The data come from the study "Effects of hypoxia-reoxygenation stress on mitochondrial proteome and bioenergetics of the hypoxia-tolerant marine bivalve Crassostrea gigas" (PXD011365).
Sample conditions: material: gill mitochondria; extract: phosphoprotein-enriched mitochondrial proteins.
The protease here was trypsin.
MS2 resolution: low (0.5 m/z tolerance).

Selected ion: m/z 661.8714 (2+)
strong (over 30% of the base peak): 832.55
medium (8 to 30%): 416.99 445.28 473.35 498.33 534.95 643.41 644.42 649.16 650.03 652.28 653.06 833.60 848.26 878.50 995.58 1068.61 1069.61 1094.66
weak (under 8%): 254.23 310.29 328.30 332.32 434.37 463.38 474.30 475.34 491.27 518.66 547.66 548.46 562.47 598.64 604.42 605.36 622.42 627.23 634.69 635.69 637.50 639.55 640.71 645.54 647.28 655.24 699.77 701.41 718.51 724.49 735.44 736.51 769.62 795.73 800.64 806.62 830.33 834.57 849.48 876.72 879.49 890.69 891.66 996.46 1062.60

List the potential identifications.
EVVYPLFTQVK - confident, 99%

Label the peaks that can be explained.
b3-H2O+	310.29
b3+	328.30
y7++	416.99
b4-H2O+	473.35
y4+	475.34
b4+	491.27
y8++	498.33
y5-H2O+	604.42
y5+	622.42
prec-H2O++	653.06
b6+	701.41
y6-NH3+	718.51
y6+	735.44
y7+	832.55
y7+ iso1	833.60
y8+	995.58
y8+ iso1	996.46
y9+	1094.66

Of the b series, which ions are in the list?
b3, b4 and b6.

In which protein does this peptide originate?
C2H2-type domain-containing protein (A0A8W8NPI8), residues 41 to 51.